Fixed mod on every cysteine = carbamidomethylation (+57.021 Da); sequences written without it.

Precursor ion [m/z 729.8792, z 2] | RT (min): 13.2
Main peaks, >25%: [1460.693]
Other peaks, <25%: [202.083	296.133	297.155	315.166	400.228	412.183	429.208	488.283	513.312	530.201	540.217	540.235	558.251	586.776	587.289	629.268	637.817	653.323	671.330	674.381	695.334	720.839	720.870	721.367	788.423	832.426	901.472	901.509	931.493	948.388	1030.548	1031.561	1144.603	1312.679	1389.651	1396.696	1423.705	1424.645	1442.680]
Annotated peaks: {"y(4)": 488.283, "y(6)": 674.381, "y(7)": 788.423, "y(8)": 901.509, "y(9)": 1030.548, "y(10)": 1144.603, "b(2)": 202.083, "b(3)": 315.166, "b(4)": 429.208, "b(5)": 558.251, "b(6)": 671.330, "b(3)-H2O": 297.155, "b(4)-NH3": 412.183, "b(5)-H2O": 540.235, "b(6)-H2O": 653.323, "precursor-H2O++": 720.870, "precursor-NH3++": 721.367}
Peptide matches:
- NSINEINSVNNLK (99%)
Modified residues: none
Calculated mass: 1457.7474 Da
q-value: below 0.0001
Protein: Protein SLM4 (SLM4, P38247)
Residues: 58-70
Organism: Saccharomyces cerevisiae
Order not fixed by the main ion series: N1-S2, S8-V9, N10-K13

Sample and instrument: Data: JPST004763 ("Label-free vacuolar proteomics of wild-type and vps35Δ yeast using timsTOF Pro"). The sample was sourced from Saccharomyces cerevisiae. Sample conditions: strain: BY4741; material: isolated vacuoles; genotype: wild type; time: stationary phase. Digestion protease: trypsin. Spectra from timsTOF Pro.